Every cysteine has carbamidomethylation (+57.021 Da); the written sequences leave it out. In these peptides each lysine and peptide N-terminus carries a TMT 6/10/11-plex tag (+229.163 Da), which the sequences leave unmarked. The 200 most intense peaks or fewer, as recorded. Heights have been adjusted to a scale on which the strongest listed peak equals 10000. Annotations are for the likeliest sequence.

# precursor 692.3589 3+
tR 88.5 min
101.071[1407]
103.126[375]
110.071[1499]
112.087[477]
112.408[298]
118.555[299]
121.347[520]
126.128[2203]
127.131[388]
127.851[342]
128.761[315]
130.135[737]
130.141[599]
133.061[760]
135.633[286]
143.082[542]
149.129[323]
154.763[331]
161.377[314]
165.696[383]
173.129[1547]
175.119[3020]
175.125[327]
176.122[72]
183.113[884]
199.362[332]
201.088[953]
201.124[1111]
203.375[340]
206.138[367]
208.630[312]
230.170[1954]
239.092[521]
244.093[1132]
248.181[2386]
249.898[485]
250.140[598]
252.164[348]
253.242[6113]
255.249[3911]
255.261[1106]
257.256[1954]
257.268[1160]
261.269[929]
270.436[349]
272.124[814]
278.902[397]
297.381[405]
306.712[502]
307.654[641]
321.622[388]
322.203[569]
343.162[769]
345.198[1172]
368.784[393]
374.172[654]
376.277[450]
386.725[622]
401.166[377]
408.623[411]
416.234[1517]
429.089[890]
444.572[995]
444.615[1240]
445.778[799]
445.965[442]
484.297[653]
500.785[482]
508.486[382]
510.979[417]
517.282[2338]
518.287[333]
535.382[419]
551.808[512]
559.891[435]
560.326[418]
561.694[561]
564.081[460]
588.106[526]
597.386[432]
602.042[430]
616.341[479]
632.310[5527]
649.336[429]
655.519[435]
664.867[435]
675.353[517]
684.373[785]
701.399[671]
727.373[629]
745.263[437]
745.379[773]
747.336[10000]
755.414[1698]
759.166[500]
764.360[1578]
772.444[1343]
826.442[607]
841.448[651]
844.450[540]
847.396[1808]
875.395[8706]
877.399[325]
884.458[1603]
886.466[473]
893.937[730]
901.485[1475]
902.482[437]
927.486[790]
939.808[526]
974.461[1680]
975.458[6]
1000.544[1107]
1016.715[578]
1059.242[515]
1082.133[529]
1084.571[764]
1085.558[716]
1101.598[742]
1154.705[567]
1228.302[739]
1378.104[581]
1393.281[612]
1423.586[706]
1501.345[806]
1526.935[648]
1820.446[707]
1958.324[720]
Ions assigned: b5 (747.336); b6 (875.395); b4 (632.310); y1 (175.119); b3 (517.282); reporter ion (126.128); intact tag (230.170); a6 (847.396); y7-NH3 (755.414); b7 (974.461); y8-NH3 (884.458); internal VT-CO (173.129); b2 (416.234); y8 (901.485); imm(Q) (101.071); y7 (772.444); b1 (345.198); internal DQ (244.093); internal VT (201.124); y9 (1000.544); internal EA (201.088); internal VT-H2O (183.113); internal EAA (272.124); y6-NH3 (684.373); internal DQV (343.162); y10-NH3 (1084.571); y10 (1101.598); reporter ion (130.135); y6 (701.399); y4-NH3 (484.297); y7 2+ (386.725); reporter ion (130.141); internal AA (143.082); y9 2+ (500.785); imm(R-NH3) (112.087); y8 isotope (902.482); y12 2+ (664.867); reporter ion (127.131); internal EAAE (401.166); b3 isotope (518.287); y1 isotope (176.122); b7 isotope (975.458)
Top hit: DATDDQVTVEAAEAVRR
Estimated probability: 0.99
Backbone bonds with an ion: 12 of 16
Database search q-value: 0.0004
Source protein: Isocitrate dehydrogenase [NADP] (A0A3Q2C9H4)
Protein positions: 50-66
Protein's organism: Cyprinodon variegatus
Residues the ladder does not order: A12-R16

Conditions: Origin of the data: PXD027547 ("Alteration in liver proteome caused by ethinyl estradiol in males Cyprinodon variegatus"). Biological source: Cyprinodon variegatus. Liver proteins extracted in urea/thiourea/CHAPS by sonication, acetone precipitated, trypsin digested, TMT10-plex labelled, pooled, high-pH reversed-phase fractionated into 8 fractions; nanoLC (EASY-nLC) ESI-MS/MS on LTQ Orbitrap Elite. Sample conditions: run type: fraction series; material: liver; sex: male; TMT mix: 5 ethinyl estradiol 100 ng/L pools and 5 solvent control (DMSO) pools; time: 7 days exposure. Proteins were cut into peptides with trypsin. The mass spectrometer was LTQ Orbitrap Elite.